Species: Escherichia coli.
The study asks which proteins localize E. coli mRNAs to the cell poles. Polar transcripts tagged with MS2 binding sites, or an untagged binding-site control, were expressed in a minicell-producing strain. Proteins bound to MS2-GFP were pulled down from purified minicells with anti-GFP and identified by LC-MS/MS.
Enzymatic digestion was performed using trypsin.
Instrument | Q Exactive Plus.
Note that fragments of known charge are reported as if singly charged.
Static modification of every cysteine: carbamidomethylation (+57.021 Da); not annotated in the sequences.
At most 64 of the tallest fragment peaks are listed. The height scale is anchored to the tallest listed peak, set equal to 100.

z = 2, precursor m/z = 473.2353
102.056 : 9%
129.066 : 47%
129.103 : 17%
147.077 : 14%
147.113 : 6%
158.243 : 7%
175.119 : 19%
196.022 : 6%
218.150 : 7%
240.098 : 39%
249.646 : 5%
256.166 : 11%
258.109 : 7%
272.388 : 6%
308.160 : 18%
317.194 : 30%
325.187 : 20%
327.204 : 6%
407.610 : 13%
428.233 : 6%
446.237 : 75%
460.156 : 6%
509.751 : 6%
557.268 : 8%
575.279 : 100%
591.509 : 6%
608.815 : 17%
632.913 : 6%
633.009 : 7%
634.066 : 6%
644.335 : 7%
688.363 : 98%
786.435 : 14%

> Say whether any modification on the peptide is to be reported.
The answer is no.

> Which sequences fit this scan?
1. EQIEEAAR, probability 0.99

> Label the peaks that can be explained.
  575.279 y5
  688.363 y6
  446.237 y4
  240.098 b2-18
  317.194 y3
  175.119 y1
  102.056 a1
  557.268 y5-18
  258.109 b2

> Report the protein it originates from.
ATP-dependent lipid A-core flippase (msbA, P60753), residues 448 to 455.

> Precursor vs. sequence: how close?
With a calculated m/z of 473.2354, the error comes to -0.3 ppm.